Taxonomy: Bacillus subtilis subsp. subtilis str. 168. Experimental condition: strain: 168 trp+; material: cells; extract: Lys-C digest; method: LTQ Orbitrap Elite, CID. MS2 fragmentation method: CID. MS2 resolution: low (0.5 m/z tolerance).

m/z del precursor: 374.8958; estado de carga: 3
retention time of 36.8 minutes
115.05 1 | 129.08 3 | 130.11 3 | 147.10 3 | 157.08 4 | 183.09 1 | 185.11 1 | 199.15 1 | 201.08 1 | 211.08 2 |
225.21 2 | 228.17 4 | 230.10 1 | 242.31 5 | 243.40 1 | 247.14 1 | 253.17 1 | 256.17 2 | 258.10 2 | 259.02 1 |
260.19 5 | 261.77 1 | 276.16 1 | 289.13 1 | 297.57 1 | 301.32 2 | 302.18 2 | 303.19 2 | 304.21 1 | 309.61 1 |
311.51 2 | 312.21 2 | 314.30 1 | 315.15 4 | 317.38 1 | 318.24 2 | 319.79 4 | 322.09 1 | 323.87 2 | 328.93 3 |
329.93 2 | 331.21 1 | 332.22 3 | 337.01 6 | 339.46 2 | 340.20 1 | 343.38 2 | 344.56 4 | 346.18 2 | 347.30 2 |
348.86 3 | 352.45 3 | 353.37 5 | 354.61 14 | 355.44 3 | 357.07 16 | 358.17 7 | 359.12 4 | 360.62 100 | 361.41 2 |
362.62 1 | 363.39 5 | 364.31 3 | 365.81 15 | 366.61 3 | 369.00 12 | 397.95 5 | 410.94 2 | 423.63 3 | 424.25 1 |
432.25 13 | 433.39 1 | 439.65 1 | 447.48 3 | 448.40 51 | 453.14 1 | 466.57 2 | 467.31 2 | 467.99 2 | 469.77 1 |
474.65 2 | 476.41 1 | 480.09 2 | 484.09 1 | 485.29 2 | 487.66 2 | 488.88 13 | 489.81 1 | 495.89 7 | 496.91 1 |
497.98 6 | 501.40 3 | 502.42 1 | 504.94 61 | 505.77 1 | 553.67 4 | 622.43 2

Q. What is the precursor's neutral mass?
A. With 1.00728 as the proton mass, (m/z − 1.00728) × 3 = 1121.666 Da.

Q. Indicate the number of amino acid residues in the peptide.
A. Peptide length = 9 residues.

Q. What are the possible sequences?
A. [+43.0058]-ALTRHQLLK - fairly confident, 90%

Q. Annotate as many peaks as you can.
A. 147.10 = y1+, 260.19 = y2+, 501.40 = y4+, 448.40 = y7++, 504.94 = y8++, 228.17 = b2+, 432.25 = b7++, 488.88 = b8++, 369.00 = p-H2O+++

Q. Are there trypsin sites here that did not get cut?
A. 1 skipped, after R4.

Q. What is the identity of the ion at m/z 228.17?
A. The m/z 228.17 peak is b2+, meaning the first 2 residues (AL), charge 1+.

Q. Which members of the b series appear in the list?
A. b2, b7 and b8.